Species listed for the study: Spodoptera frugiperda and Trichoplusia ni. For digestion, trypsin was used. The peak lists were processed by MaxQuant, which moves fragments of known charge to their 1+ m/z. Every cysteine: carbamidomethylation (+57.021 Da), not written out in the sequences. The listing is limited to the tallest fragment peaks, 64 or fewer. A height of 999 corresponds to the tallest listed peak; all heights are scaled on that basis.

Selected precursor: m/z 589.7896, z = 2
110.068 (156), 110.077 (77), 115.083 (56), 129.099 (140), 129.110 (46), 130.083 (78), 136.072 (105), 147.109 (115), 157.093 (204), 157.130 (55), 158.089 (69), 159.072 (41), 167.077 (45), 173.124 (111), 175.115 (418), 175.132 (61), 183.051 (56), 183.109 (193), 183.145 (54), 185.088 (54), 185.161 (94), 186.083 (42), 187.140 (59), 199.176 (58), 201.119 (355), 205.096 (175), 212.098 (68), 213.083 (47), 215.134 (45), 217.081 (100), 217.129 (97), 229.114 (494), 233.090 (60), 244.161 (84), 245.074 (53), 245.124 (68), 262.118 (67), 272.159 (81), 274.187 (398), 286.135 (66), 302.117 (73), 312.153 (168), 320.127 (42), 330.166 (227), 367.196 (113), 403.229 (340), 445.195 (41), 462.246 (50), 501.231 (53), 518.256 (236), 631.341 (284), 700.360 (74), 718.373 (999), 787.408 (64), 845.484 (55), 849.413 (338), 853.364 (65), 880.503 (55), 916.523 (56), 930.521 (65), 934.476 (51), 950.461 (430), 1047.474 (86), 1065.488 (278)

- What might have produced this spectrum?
  * LDTMSLDEVR (prob. 0.99)

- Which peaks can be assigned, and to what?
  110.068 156 unknown
110.077 77 unknown
115.083 56 unknown
129.099 140 unknown
129.110 46 unknown
130.083 78 unknown
136.072 105 unknown
147.109 115 unknown
157.093 204 unknown
157.130 55 unknown
158.089 69 unknown
159.072 41 unknown
167.077 45 unknown
173.124 111 unknown
175.115 418 unknown
175.132 61 unknown
183.051 56 unknown
183.109 193 unknown
183.145 54 unknown
185.088 54 unknown
185.161 94 unknown
186.083 42 unknown
187.140 59 unknown
199.176 58 unknown
201.119 355 unknown
205.096 175 unknown
212.098 68 unknown
213.083 47 unknown
215.134 45 unknown
217.081 100 DT internal
217.129 97 unknown
229.114 494 unknown
233.090 60 unknown
244.161 84 unknown
245.074 53 unknown
245.124 68 unknown
262.118 67 unknown
272.159 81 unknown
274.187 398 y2
286.135 66 unknown
302.117 73 TMS-H2O internal
312.153 168 b3-H2O
320.127 42 TMS internal
330.166 227 b3
367.196 113 unknown
403.229 340 y3
445.195 41 SLDE internal
462.246 50 unknown
501.231 53 y4-NH3
518.256 236 y4
631.341 284 y5
700.360 74 y6-H2O
718.373 999 y6
787.408 64 unknown
845.484 55 unknown
849.413 338 y7
853.364 65 unknown
880.503 55 unknown
916.523 56 unknown
930.521 65 unknown
934.476 51 unknown
950.461 430 y8
1047.474 86 y9-H2O
1065.488 278 y9

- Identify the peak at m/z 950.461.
  That's y8 at m/z 950.461, in other words the last 8 residues (TMSLDEVR), charge 1+.

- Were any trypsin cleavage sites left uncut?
  No, none.

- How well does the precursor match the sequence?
  The error is -0.2 ppm relative to the theoretical m/z of 589.7897.